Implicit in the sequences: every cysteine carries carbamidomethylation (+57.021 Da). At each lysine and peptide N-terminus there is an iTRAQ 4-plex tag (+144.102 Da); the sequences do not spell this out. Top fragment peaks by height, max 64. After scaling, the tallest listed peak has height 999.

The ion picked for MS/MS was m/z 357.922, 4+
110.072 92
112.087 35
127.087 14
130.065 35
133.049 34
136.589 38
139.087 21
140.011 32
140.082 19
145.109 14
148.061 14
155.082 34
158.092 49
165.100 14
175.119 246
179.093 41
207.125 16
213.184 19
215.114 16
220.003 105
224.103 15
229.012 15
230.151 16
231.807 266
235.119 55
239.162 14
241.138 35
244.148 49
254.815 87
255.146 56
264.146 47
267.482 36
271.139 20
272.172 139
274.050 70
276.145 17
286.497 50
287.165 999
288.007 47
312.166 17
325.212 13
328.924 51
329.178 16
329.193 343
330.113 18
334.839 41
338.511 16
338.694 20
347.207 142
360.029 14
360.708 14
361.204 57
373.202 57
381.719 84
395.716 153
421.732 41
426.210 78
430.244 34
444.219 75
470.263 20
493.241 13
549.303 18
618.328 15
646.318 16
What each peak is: y1 +R 175.119, y2 +P 272.172, y2(2+) 136.589, y3 +G 329.193, y3(2+) 165.100, y4 +D 444.219, y5(2+) +P 271.139, b2(2+) +WR 244.148, b4(2+) +PH 361.204, b4(3+) 241.138, y1-17 158.092, y2-17 255.146, y3-17 312.166, y4-18 426.210, b2-17 470.263, b5-98(2+) 395.716, imm. H 110.072, imm. R-17 112.087, cleaved tag 145.109
Shortlist:
#1 WRPHS(+79.97)PDGPR	secure
Backbone bonds with an ion: 7 of 9
Source protein: GRB10-interacting GYF protein 2 (Gigyf2, Q6Y7W8)
Location: 233-242
Organism: Mus musculus

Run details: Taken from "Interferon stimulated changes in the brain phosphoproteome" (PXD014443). Sample organism: Mus musculus. Experimental condition: material: primary astrocytes; extract: singly phosphorylated peptides; fraction: 2. Digestion protease: trypsin. The spectra were recorded on Q Exactive.